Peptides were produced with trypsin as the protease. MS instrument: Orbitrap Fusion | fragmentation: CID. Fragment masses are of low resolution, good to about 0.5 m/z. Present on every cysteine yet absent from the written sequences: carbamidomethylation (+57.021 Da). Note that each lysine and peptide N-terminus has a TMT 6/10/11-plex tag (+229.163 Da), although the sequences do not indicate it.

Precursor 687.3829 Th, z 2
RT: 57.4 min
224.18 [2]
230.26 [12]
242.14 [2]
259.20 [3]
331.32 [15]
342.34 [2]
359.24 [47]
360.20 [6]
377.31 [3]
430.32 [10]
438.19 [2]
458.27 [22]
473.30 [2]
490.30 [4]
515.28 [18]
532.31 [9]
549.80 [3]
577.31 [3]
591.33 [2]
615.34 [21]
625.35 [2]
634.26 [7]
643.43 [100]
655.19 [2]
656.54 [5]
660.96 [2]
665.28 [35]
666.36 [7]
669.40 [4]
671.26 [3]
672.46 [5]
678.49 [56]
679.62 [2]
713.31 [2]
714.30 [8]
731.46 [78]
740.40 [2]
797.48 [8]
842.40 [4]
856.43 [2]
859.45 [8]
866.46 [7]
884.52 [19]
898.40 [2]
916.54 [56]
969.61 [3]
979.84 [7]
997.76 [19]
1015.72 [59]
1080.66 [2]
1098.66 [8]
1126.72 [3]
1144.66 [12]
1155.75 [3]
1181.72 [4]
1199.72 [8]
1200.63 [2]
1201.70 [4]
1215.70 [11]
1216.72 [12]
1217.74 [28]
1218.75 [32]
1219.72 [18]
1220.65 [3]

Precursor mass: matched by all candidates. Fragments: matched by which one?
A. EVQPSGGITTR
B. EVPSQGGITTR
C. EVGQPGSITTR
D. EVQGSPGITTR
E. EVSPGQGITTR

Option C. Match counts for b and y ions: 10 for A, 10 for B, 19 for C, 12 for D and 10 for E.

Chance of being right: 99%
Ion assignments:
- y2-17, 259.20
- a1, 331.32
- b1, 359.24
- y3, 377.31
- a2, 430.32
- b2, 458.27
- y4-17, 473.30
- y4, 490.30
- b3, 515.28
- y5, 577.31
- a4, 615.34
- b4-18, 625.35
- b4, 643.43
- p-18^2+, 678.49
- y7, 731.46
- b5, 740.40
- b6, 797.48
- y8-17, 842.40
- y8, 859.45
- b7-18, 866.46
- b7, 884.52
- y9, 916.54
- a8, 969.61
- y10, 1015.72
- b9-18, 1080.66
- b9, 1098.66
- b10-18, 1181.72
- b10, 1199.72
- b10 isotope, 1200.63